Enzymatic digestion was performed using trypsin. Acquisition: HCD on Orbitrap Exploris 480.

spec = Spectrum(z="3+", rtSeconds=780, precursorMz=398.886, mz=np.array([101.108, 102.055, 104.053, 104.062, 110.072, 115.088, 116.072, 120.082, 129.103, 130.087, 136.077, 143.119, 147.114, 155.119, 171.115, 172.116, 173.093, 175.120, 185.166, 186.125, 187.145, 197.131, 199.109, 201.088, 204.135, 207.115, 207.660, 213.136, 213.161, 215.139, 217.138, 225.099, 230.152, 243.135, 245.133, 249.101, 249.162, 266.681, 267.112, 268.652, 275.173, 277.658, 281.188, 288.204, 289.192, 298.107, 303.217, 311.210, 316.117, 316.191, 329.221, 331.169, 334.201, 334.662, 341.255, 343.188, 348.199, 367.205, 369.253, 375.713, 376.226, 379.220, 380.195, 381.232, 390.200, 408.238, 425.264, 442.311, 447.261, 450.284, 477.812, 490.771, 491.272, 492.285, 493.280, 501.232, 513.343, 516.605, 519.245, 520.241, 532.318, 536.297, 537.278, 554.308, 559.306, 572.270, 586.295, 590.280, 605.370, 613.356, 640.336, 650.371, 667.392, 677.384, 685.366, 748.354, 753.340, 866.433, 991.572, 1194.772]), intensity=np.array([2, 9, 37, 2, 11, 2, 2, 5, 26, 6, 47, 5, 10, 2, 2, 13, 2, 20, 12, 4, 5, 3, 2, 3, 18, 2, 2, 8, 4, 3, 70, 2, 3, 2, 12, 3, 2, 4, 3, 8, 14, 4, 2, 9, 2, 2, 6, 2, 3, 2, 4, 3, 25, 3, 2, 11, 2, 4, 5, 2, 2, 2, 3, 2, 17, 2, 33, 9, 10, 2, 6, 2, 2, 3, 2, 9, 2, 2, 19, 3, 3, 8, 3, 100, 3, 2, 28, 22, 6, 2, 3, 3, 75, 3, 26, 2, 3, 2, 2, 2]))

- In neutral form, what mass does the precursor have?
  The value is 1193.636 Da, the product of (m/z − 1.00728) and 3.

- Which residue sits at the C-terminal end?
  K = lysine.

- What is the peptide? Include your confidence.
  TKVLYAEDAGK (99%)

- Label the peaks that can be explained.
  [(136.077, "Y immonium"), (129.103, "y1-H2O"), (590.280, "y6"), (519.245, "y5"), (204.135, "y2"), (390.200, "y4"), (275.173, "y3"), (147.114, "y1"), (102.055, "E immonium"), (501.232, "y5-H2O"), (605.370, "b5"), (130.087, "y1-NH3"), (186.125, "y2-H2O"), (329.221, "b3"), (753.340, "y7"), (230.152, "b2"), (101.108, "K immonium"), (572.270, "y6-H2O"), (311.210, "b3-H2O"), (866.433, "y8")]